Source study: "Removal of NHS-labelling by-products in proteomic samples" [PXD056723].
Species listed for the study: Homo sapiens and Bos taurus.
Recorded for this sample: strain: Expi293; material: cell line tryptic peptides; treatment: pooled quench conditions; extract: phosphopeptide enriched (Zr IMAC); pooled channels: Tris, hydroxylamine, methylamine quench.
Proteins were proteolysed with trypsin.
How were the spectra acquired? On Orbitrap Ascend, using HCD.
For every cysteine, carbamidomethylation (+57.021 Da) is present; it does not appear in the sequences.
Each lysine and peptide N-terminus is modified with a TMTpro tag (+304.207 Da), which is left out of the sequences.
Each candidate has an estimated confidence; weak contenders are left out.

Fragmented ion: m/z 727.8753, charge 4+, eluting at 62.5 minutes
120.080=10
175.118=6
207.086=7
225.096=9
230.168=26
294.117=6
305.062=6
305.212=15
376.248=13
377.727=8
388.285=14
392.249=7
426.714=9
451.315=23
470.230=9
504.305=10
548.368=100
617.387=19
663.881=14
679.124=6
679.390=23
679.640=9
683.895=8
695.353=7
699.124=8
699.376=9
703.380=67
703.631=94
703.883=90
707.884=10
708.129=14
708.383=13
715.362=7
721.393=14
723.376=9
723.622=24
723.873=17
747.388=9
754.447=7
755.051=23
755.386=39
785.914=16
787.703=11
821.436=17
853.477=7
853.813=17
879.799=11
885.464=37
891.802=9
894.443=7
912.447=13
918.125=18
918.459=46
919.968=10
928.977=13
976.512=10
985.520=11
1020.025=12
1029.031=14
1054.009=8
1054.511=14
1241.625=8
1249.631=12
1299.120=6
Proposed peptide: AQNEFKDEAQSLSHS(ph)PK
Confidence in the match: almost certain
Other contenders: none in contention
PTMs: phosphorylation on S15
Chemical formula: C105[13C]21H202N27[15N]6O42P
Precursor mass error: -7.8 ppm
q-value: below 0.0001
Assigned peaks:
120.080: imm(F)
207.086: internal SH-H2O
225.096: internal SH
305.062: internal HS(ph)
305.212: whole tag
376.248: b(1)
377.727: y(4)-H3PO4(2+)
426.714: y(4)(2+)
451.315: y(1)
470.230: y(5)(2+)
504.305: b(2)
548.368: y(2)
617.387: y(3)-H3PO4
663.881: b(6)(2+)
703.380: prec-H3PO4(4+)
703.631: prec-H3PO4(4+)+i
703.883: prec-H3PO4(4+)+2i
715.362: y(3)
721.393: b(7)(2+)
723.376: prec-H2O(4+)
723.622: prec-NH3(4+)
723.873: prec-NH3(4+)+i
747.388: b(4)
754.447: y(4)-H3PO4
785.914: b(8)(2+)
787.703: b(15)(3+)
821.436: b(9)(2+)
885.464: b(10)(2+)
919.968: b(11)-H2O(2+)
928.977: b(11)(2+)
976.512: b(12)-H2O(2+)
985.520: b(12)(2+)
1020.025: b(13)-H2O(2+)
1029.031: b(13)(2+)